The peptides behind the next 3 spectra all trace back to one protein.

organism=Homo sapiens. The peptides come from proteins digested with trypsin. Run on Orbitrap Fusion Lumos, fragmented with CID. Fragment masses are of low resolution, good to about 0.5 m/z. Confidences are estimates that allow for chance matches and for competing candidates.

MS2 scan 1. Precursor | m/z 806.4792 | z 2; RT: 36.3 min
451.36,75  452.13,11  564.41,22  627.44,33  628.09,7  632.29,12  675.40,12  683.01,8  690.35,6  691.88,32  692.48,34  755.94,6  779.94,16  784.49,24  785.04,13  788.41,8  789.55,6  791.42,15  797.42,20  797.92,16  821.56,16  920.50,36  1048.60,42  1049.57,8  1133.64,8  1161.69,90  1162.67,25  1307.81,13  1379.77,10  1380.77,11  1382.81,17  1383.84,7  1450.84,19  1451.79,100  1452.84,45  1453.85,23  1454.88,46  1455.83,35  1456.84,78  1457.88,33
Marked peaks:
ion	m/z
y1	451.36
y2	564.41
y3	692.48
y4	821.56
y5(2+)	627.44
y6	1382.81
y6(2+)	691.88
y7(2+)	755.94
b4	791.42
b5	920.50
b6	1048.60
b7	1161.69
y3-17	675.40
y6-18(2+)	683.01
a7	1133.64
precursor-18(2+)	797.42
b6+i	1049.57
b7+i	1162.67
y6+i	1383.84
Top hit: TQEK(tmtpro)EQIK(tmtpro) [very high]

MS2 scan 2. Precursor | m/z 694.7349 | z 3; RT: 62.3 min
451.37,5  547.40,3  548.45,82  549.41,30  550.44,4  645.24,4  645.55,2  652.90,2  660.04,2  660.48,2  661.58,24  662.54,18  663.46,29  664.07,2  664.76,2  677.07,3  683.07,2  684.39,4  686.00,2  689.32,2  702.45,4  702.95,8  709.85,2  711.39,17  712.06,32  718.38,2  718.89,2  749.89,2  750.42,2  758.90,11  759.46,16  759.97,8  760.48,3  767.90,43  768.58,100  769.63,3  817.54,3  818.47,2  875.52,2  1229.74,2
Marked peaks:
ion	m/z
y1	451.37
y2	548.45
y3	661.58
b5	817.54
b11(2+)	711.39
b12(2+)	767.90
b11-18(2+)	702.45
b12-18(2+)	758.90
y2+i	549.41
Top hit: DGK(tmtpro)LVSESSDVLPK(tmtpro) [very high]

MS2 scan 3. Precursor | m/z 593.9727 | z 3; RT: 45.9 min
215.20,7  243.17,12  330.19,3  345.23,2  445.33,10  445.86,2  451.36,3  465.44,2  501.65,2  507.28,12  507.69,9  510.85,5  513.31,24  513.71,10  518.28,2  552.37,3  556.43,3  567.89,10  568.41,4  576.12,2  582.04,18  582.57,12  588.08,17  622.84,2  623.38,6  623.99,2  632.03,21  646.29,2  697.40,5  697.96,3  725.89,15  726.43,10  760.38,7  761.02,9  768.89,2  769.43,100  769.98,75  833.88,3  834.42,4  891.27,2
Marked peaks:
ion	m/z
y1	451.36
y2	552.37
y3(2+)	345.23
y5(2+)	445.33
y6(2+)	510.85
y7(2+)	567.89
y8(2+)	632.03
y9(2+)	697.40
y10(2+)	725.89
y11(2+)	769.43
y11(3+)	513.31
y12(2+)	833.88
y12(3+)	556.43
b2	243.17
b3	330.19
b5	518.28
b6	646.29
b7	760.38
b8	891.27
a2	215.20
precursor-18(3+)	588.08
Top hit: LESGMQNMSIHTK(tmtpro) [very high]

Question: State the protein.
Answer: Keratin, type II cytoskeletal 8 (KRT8, P05787).

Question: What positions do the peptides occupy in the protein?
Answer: TQEKEQIK (89-96), LESGMQNMSIHTK (402-414), DGKLVSESSDVLPK (470-483).

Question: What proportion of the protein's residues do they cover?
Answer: Coverage by residue: 35 of 483 (7%).